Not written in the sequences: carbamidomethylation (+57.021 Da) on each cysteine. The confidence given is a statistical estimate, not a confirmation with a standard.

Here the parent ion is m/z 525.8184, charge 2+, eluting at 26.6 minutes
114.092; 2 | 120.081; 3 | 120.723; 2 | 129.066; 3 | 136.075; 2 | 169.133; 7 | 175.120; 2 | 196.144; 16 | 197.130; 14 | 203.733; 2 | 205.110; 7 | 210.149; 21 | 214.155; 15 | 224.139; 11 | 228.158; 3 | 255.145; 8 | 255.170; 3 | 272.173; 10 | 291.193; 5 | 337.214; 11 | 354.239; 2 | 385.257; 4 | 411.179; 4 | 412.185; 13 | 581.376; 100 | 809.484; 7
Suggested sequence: QIIDPVIPR
Match confidence: 99%
Chemical formula: C48H83N13O13
Explained intensity: 66%
Backbone bonds with an ion: 5 of 8
Neutral mass: 1049.622 Da
Order taken from the database: Q1-I2, I3-D4, P5-V6
Explained peaks:
169.133: int PV-CO
175.120: y1+
197.130: int PV
214.155: a2+
224.139: b2-H2O+
255.145: y2-NH3+
272.173: y2+
291.193: y5++
385.257: y3+
581.376: y5+
809.484: y7+

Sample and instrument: Organism: Acanthamoeba castellanii str. Neff. Sample conditions: strain: Neff; material: purified mature cyst walls. The sample was digested using trypsin.